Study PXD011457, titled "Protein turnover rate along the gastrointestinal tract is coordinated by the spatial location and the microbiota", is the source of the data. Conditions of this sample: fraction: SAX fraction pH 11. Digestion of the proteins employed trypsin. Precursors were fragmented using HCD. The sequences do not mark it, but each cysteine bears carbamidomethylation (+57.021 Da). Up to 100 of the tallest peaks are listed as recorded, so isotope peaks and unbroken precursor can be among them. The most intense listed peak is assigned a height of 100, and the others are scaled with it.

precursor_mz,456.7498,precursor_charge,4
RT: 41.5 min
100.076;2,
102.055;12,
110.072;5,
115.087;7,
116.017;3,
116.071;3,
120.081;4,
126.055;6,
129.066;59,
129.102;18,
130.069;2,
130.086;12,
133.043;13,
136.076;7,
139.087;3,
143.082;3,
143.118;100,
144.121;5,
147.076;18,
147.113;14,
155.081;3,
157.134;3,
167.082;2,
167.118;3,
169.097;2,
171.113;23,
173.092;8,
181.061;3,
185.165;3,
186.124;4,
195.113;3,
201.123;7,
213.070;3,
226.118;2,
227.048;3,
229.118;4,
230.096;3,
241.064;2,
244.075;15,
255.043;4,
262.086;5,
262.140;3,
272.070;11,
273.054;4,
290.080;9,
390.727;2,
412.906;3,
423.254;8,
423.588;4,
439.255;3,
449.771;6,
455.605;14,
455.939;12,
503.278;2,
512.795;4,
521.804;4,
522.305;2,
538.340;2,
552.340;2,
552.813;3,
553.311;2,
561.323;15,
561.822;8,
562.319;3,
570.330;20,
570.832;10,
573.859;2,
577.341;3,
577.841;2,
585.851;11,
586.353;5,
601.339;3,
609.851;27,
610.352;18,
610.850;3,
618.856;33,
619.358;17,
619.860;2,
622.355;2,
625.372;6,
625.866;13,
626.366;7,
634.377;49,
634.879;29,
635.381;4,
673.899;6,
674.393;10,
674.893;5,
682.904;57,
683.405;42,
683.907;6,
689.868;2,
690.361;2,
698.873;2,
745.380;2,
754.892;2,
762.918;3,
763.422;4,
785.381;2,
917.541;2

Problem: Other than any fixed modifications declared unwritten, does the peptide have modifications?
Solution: None to report.

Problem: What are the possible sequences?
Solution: AVECPPPRTTARLLDK [99%]

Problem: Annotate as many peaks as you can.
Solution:
102.055	imm(E)
129.102	y1-H2O
130.086	y1-NH3
133.043	imm(C(cam))
143.118	a2
144.121	a2 isotope
147.113	y1
155.081	internal-TA-H2O
167.118	internal-PP-CO
171.113	b2
173.092	internal-TA
195.113	internal-PP
201.123	internal-VE-CO
229.118	internal-VE
262.086	internal-EC-CO
262.140	y2
272.070	internal-EC-H2O
290.080	internal-EC
423.254	y11+++
423.588	y11+++ isotope
553.311	internal-PPRTT
577.341	y10-NH3++
577.841	y10-NH3++ isotope
585.851	y10++
586.353	y10++ isotope
625.372	y11-H2O++
625.866	y11-NH3++
626.366	y11-NH3++ isotope
634.377	y11++
634.879	y11++ isotope
635.381	y11++ 2nd isotope
673.899	y12-H2O++
674.393	y12-NH3++
674.893	y12-NH3++ isotope
682.904	y12++
683.405	y12++ isotope
683.907	y12++ 2nd isotope
762.918	y13++
763.422	y13++ isotope
917.541	y8